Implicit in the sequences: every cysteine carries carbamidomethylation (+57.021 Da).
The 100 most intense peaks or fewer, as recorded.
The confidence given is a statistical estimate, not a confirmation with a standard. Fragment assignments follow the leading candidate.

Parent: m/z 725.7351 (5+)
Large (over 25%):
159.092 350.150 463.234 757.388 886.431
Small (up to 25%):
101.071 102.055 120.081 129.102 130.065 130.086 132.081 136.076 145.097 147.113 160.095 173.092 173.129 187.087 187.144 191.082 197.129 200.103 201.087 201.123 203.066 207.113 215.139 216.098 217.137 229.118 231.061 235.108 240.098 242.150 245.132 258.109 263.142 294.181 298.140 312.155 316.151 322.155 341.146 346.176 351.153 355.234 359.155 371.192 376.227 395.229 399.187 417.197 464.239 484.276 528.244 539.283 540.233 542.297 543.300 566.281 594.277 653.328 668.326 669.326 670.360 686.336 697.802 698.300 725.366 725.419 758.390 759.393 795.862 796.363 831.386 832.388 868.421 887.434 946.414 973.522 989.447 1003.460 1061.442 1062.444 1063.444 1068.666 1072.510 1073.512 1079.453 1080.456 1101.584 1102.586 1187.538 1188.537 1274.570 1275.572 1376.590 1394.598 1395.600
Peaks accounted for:
* 147.11 = y1 +K
* 294.18 = y2 +F
* 395.23 = y3 +T
* 542.30 = y4 +F
* 670.36 = y5 +Q
* 757.39 = y6 +S
* 886.43 = y7 +E
* 1072.51 = y8 +W
* 1187.54 = y9 +D
* 594.28 = y9++
* 1274.57 = y10 +S
* 201.09 = b2 +EA
* 686.34 = b6
* 1079.45 = b9 +YDD
* 540.23 = b9++
* 1394.60 = b12 +LSD
* 697.80 = b12++
* 129.10 = y1-H2O
* 130.09 = y1-NH3
* 263.14 = y4-NH3++
* 653.33 = y5-NH3
* 868.42 = y7-H2O
* 528.24 = y8-NH3++
* 539.28 = b5-H2O
* 668.33 = b6-H2O
* 831.39 = b7-H2O
* 946.41 = b8-H2O
* 1061.44 = b9-H2O
* 1376.59 = b12-H2O
* 795.86 = b14-H2O++
* 102.06 = a1
* 173.09 = a2
* 173.13 = int. LS-CO
* 187.14 = int. LT-CO
* 197.13 = int. LT-H2O
* 201.12 = int. LS
* 203.07 = int. SD
* 215.14 = int. LT
* 216.10 = int. SQ
* 229.12 = int. DL
* 231.06 = int. DD
* 258.11 = int. Q(deam)Q
* 298.14 = int. DLS-H2O
* 316.15 = int. DLS
* 341.15 = int. QET-H2O
* 359.16 = int. QET
* 417.20 = int. SDLT
* 101.07 = imm Q
* 120.08 = imm F
* 136.08 = imm Y
* 159.09 = imm W
* 160.10 = imm W isotope
* 543.30 = y4 isotope
* 669.33 = b6-H2O isotope
* 698.30 = b12++ isotope
* 758.39 = y6 isotope
* 759.39 = y6 2nd isotope
* 796.36 = b14-H2O++ isotope
* 832.39 = b7-H2O isotope
* 887.43 = y7 isotope
* 1062.44 = b9-H2O isotope
* 1063.44 = b9-H2O 2nd isotope
* 1073.51 = y8 isotope
* 1080.46 = b9 isotope
* 1188.54 = y9 isotope
* 1275.57 = y10 isotope
* 1395.60 = b12 isotope
Hits:
1. EALKDEYDDLSDLTAAQ(deam)QETLSDWESQFTFK, very low, 35%
2. EALKDEYDDLSDLTAAQQ(deam)ETLSDWESQFTFK, very low, 35%
3. EALKDEYDDLSDLTAAQQETLSDWESQFTFK via the M+1 peak, very low, 30%

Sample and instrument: Sample: Homo sapiens. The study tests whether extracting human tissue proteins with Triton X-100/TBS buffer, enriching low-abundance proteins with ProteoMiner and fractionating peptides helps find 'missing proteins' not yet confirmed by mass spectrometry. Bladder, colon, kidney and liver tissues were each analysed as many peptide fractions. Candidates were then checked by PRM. Sample details: material: kidney tissue; method: LC-MS/MS, Q Exactive HF. Proteolysis: trypsin. Fragmentation = HCD.